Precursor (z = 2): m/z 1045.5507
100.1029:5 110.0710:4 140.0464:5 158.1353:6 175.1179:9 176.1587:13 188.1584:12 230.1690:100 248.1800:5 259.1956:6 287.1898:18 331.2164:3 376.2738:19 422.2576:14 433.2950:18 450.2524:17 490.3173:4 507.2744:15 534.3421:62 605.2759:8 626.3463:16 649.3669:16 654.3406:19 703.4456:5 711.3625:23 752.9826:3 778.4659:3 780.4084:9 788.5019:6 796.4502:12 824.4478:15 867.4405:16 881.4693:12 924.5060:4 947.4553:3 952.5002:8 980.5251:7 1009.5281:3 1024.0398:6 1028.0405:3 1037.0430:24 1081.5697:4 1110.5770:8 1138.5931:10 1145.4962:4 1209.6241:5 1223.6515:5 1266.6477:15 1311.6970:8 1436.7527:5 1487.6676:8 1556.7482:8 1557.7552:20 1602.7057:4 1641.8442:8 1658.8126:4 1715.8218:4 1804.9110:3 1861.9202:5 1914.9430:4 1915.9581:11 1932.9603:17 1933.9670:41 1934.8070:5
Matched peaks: 376.2738 y1, 433.2950 y2, 534.3421 y3, 649.3669 y4, 780.4084 y5, 867.4405 y6, 980.5251 y7, 1081.5697 y8, 1138.5931 y9, 1209.6241 y10, 1266.6477 y11, 1436.7527 y13, 287.1898 b1, 450.2524 b2, 507.2744 b3, 654.3406 b4, 711.3625 b5, 824.4478 b6, 881.4693 b7, 952.5002 b8, 1009.5281 b9, 1110.5770 b10, 1223.6515 b11, 1556.7482 b14, 259.1956 a1, 422.2576 a2, 626.3463 a4, 796.4502 a6, 924.5060 a8, 1037.0430 precursor-NH3²⁺, 230.1690 cleaved tag
Match: (tmt)-GYGFGLGAGTLSMDTGK(tmt)
Conf.: very high, 99%
Theoretical neutral mass: 2089.0920 Da; Bonds covered: 16 of 16; Species: Nematostella vectensis; Measured neutral mass: 2089.087 Da; Stretches of unproven order: none

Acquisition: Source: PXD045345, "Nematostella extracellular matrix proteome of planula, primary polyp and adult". Derived from Nematostella vectensis. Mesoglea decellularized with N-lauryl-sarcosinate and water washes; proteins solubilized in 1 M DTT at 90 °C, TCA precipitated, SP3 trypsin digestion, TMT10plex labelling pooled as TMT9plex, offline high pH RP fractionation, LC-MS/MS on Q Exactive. Sample conditions: material: decellularized mesoglea (extracellular matrix). Proteins were cut into peptides with trypsin. Mass spectrometer: Q Exactive.